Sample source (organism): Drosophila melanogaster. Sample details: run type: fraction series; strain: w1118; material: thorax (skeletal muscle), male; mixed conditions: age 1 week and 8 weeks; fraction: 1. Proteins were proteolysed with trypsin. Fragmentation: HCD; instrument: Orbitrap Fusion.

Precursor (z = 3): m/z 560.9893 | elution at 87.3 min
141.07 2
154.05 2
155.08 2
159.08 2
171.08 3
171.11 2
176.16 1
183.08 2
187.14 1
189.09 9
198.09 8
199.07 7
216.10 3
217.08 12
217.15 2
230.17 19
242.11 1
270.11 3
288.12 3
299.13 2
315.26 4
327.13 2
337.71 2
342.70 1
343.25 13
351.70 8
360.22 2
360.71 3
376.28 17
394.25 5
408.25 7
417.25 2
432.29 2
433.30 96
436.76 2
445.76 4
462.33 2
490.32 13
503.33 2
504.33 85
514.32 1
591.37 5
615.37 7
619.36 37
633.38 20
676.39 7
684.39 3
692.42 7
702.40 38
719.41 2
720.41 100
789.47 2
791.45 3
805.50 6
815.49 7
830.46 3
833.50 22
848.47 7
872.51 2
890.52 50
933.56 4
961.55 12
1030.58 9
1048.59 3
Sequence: [TMT6plex]-LFETLGASEAGK[TMT6plex]
Reliability: 99%
Modified residues: a TMT 6/10/11-plex tag on the N-terminus and a TMT 6/10/11-plex tag on K12 | Molecular formula: C70[13C]8H127N15[15N]2O23 | Mass error: -2.3 ppm | Bond coverage: 11 of 11 | Precursor neutral mass: 1679.946 Da
Fragment matches: 141.07 [AS-H2O internal], 159.08 [AS internal], 171.11 [LG internal], 189.09 [SE-CO internal], 198.09 [GAS-H2O internal], 199.07 [SE-H2O internal], 216.10 [GAS internal], 217.08 [SE internal], 217.15 [y2 2+], 230.17 [tag ion], 270.11 [ASE-H2O internal], 288.12 [ASE internal], 315.26 [a1], 343.25 [b1], 351.70 [y5-H2O 2+], 360.71 [y5 2+], 376.28 [y1], 433.30 [y2], 462.33 [a2], 490.32 [b2], 504.33 [y3], 591.37 [a3], 615.37 [y4-H2O], 619.36 [b3], 633.38 [y4], 692.42 [a4], 702.40 [b4-H2O], 720.41 [b4], 791.45 [y6], 805.50 [a5], 815.49 [b5-H2O], 830.46 [y7-H2O], 833.50 [b5], 848.47 [y7], 872.51 [b6-H2O], 890.52 [b6], 933.56 [a7], 961.55 [b7], 1030.58 [b8-H2O], 1048.59 [b8]